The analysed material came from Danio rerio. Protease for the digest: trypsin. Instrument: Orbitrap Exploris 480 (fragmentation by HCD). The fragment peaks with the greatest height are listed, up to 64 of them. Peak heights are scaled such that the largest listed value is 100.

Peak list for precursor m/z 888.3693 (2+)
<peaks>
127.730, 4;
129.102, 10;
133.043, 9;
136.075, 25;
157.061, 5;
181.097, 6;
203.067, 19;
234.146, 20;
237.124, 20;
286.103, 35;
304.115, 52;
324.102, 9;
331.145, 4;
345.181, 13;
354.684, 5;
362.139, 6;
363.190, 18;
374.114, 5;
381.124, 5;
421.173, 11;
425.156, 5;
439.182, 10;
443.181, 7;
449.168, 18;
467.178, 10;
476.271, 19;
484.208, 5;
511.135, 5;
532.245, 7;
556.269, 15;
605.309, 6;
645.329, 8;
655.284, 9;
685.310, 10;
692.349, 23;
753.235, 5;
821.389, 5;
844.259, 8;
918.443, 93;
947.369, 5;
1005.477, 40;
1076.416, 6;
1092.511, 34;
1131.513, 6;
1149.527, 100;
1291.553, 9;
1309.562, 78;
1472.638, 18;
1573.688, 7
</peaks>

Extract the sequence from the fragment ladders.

With m/z 888.3693 and charge 2+, the precursor has a neutral mass of 1774.724 Da.

y series, reading in from the C-terminus, initial value water plus a proton (19.018):
y2 234.146: +215.128 = a gap (could be K + S, in either order)
y3 363.190: +129.044 = E
y4 476.271: +113.081 = L/I
y6 692.349: +216.078 = a gap (could be D + T, or E + S, in either order)
y7 821.389: +129.040 = E
y8 918.443: +97.054 = P
y9 1005.477: +87.034 = S
y10 1092.511: +87.034 = S
y11 1149.527: +57.016 = G
y12 1309.562: +160.035 = C(+57.02)
y13 1472.638: +163.076 = Y
Interval from the last y ion to the full peptide (MH+): 303.09 = a gap (residues unknown)

b fragments, read from the N-terminus, starting with one proton (1.007):
b2 203.067: +202.060 = a gap (could be A + M, or D + S, in either order)
b3 304.115: +101.048 = T
b4 467.178: +163.063 = Y

Partial sequence: [202.060 Da]TYC(+57.02)GSSPE[216.078 Da]LE[215.128 Da]. Read L as L or I.

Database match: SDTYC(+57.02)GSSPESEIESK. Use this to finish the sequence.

202.060 = SD (calculated 202.059)
216.078 = SE (calculated 216.075)
215.128 = SK (calculated 215.127)
Whole peptide: calculated 1774.720 Da, measured 1774.724.

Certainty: secure
Labelled peaks:
mz,ion
234.146,y2
363.190,y3
476.271,y4
692.349,y6
821.389,y7
918.443,y8
1005.477,y9
1092.511,y10
1149.527,y11
1309.562,y12
655.284,y12^2
1472.638,y13
203.067,b2
304.115,b3
467.178,b4
129.102,y1-H2O
345.181,y3-H2O
1131.513,y11-H2O
1291.553,y12-H2O
286.103,b3-H2O
449.168,b4-H2O
439.182,a4
324.102,internal YC(+57.02)
381.124,internal YC(+57.02)G
443.181,internal PESE
685.310,internal PESEIE
133.043,immonium C(cam)
136.075,immonium Y